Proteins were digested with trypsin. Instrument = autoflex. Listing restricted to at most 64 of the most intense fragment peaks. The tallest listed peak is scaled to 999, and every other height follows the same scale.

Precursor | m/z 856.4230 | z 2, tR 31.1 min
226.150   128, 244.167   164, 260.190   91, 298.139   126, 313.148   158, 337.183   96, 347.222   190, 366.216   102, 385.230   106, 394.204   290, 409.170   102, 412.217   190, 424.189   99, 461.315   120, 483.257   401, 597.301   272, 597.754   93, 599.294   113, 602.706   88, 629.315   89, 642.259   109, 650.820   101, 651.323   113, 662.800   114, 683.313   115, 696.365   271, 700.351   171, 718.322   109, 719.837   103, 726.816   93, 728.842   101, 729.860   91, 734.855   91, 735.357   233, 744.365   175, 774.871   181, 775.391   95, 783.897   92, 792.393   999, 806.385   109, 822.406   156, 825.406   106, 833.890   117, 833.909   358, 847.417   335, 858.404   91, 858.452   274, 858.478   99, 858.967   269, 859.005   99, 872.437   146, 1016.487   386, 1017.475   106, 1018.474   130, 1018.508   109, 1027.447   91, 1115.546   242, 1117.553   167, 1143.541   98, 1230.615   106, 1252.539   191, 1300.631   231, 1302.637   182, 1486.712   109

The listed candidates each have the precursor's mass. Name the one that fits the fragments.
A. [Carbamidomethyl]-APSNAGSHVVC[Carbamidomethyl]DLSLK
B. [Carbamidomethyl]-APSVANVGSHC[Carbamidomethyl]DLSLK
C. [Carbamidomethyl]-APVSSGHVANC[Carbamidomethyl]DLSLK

[Carbamidomethyl]-APSVANVGSHC[Carbamidomethyl]DLSLK, listed as B.

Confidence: 0.90
Peak assignments: y15++ (792.393) | b5 (483.257) | y9 (1016.487) | parent-H2O++ (847.417) | b4-H2O (394.204) | b6 (597.301) | b7 (696.365) | y10 (1115.546) | y6 (735.357) | y12 (1300.631) | b12 (1252.539) | b4 (412.217) | y3 (347.222) | b15-NH3++ (774.871) | y13++ (700.351) | b3 (313.148) | b9-H2O (822.406) | y7 (872.437) | b13++ (683.313) | y12++ iso1 (651.323) | b14-NH3++ (718.322) | y14 (1486.712) | y12++ (650.820) | y15-NH3++ (783.897) | y14-H2O++ (734.855)